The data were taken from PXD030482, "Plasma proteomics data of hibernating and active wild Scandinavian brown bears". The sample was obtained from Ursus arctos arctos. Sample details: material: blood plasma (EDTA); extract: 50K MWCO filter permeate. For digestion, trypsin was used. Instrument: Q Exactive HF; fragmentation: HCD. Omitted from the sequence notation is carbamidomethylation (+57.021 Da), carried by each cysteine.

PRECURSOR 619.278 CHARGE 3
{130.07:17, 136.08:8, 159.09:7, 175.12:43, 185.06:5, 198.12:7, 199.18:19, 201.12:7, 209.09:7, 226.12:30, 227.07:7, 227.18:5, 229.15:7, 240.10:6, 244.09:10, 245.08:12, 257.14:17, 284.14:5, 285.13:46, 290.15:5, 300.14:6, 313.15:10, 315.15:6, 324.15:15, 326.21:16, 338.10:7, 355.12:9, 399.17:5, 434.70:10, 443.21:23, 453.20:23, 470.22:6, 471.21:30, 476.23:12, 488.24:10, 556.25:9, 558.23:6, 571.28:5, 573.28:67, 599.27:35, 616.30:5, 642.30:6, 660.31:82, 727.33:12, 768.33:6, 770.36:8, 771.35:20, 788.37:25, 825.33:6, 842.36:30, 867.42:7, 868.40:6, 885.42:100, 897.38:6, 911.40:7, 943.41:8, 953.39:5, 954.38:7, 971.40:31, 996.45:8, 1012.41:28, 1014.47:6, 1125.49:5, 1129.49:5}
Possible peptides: {"HFWQQDEPQSPWDR": 0.99}
Modified residues: none; Chemical formula: C84H110N24O25
Annotated peaks:
  885.42 y7
  660.31 y5
  573.28 y4
  285.13 b2
  175.12 y1
  599.27 b4
  971.40 b7
  471.21 b3
  842.36 b6
  226.12 int. PQ
  788.37 y6
  443.21 y7²⁺
  453.20 b3-H2O
  771.35 y6-NH3
  257.14 a2
  727.33 b5
  476.23 y3
  245.08 int. DE
  434.70 y7-NH3²⁺
  313.15 int. PQS
  244.09 int. QD
  556.25 y4-NH3
  770.36 y6-H2O
  943.41 a7
  996.45 y8-H2O
  227.07 int. DE-H2O
  159.09 imm(W)
  867.42 y7-H2O
  954.38 b7-NH3
  198.12 int. PQ-CO
  642.30 y5-H2O
  1014.47 y8
  300.14 b4²⁺
  315.15 int. WQ
  558.23 int. WQQD
  825.33 b6-NH3
  868.40 y7-NH3
  290.15 y2
  284.14 int. PW
  399.17 int. PWD
  571.28 a4
  1129.49 y9
  953.39 b7-H2O